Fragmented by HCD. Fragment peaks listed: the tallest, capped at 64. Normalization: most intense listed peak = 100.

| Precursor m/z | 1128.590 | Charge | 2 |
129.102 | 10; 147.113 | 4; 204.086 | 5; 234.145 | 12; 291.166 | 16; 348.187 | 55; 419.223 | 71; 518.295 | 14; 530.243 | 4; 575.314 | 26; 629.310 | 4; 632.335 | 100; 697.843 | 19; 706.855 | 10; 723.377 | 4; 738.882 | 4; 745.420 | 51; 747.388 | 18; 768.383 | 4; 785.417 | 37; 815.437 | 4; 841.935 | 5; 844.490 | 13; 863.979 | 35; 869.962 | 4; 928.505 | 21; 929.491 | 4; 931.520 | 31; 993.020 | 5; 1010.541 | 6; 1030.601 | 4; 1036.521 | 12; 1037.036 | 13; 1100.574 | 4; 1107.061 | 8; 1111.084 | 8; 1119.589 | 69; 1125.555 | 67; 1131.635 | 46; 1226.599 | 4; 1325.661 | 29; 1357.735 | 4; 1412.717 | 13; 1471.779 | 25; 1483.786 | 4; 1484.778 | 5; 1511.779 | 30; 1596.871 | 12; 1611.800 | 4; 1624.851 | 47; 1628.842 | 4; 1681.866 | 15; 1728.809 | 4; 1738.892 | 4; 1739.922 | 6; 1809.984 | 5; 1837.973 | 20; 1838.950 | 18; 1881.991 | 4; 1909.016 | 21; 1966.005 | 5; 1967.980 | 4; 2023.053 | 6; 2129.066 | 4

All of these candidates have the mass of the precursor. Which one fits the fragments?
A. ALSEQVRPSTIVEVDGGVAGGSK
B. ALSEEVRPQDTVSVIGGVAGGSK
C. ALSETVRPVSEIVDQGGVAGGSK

B, which is ALSEEVRPQDTVSVIGGVAGGSK. Matched b and y ions stand at 20 for A, 36 for B and 19 for C.

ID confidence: 0.99
Identified fragments: 129.102 = y1-18, 147.113 = y1, 234.145 = y2, 291.166 = y3, 348.187 = y4, 419.223 = y5, 518.295 = y6, 530.243 = b5, 575.314 = y7, 629.310 = b6, 632.335 = y8, 697.843 = b13-18^2, 706.855 = b13^2, 745.420 = y9, 747.388 = b14-18^2, 768.383 = b7-17, 785.417 = b7, 844.490 = y10, 863.979 = y18^2, 869.962 = b17^2, 928.505 = y19^2, 931.520 = y11, 993.020 = y20^2, 1010.541 = b9, 1030.601 = y12, 1036.521 = y21^2, 1119.589 = precursor-18^2, 1125.555 = b10, 1131.635 = y13, 1226.599 = b11, 1325.661 = b12, 1412.717 = b13, 1471.779 = y16, 1511.779 = b14, 1624.851 = b15, 1681.866 = b16, 1738.892 = b17, 1837.973 = b18, 1838.950 = y19-17, 1909.016 = b19, 1966.005 = b20, 1967.980 = y20-17, 2023.053 = b21